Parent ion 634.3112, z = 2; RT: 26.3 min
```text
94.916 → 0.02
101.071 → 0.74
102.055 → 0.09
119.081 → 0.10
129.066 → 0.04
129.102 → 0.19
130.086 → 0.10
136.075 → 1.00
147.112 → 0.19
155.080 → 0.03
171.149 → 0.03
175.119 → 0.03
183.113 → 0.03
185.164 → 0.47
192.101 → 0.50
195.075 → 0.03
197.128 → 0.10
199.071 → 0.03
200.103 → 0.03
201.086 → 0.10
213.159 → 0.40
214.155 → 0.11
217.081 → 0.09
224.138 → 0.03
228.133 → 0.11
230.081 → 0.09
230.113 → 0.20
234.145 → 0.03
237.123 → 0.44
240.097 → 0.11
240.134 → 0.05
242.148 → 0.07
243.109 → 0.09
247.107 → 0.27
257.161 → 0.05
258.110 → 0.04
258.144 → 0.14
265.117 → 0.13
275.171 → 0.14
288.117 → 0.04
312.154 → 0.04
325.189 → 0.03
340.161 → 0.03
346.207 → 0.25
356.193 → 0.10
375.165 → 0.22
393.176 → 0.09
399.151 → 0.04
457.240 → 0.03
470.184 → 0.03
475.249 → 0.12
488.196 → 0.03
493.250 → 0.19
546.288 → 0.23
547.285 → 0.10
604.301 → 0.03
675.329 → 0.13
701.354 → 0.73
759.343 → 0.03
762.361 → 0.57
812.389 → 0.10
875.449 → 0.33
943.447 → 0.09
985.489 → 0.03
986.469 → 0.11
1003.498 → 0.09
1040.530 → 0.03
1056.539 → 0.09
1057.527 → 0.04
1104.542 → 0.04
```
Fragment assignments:
147.11 → y1
275.17 → y2
346.21 → y3
475.25 → y4
546.29 → y5
675.33 → y6
762.36 → y7
875.45 → y8
1003.50 → y9
1104.54 → y10
265.12 → b2
393.18 → b3
129.10 → y1-H2O
130.09 → y1-NH3
257.16 → y2-H2O
258.14 → y2-NH3
457.24 → y4-H2O
985.49 → y9-H2O
986.47 → y9-NH3
493.25 → y9-H2O^2
247.11 → b2-H2O
375.17 → b3-H2O
237.12 → a2
199.07 → SE-H2O internal
200.10 → AQ internal
201.09 → EA internal
214.16 → QL-CO internal
217.08 → SE internal
230.11 → TQ internal
242.15 → QL internal
288.12 → SEA internal
101.07 → imm. Q
102.06 → imm. E
136.08 → imm. Y
ID: YTQLSEAEAQK [0.99]
Formula: C54H86N14O21
Precursor mass error: -1.1 ppm
Share of listed intensity explained: 63%
Bonds covered: 10 of 10
Observed mass: 1266.608 Da

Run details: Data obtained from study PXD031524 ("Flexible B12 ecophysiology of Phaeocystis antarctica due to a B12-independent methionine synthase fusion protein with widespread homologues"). The sample analysed here came from Phaeocystis antarctica. Protease used: trypsin. Spectra were acquired on Q Exactive.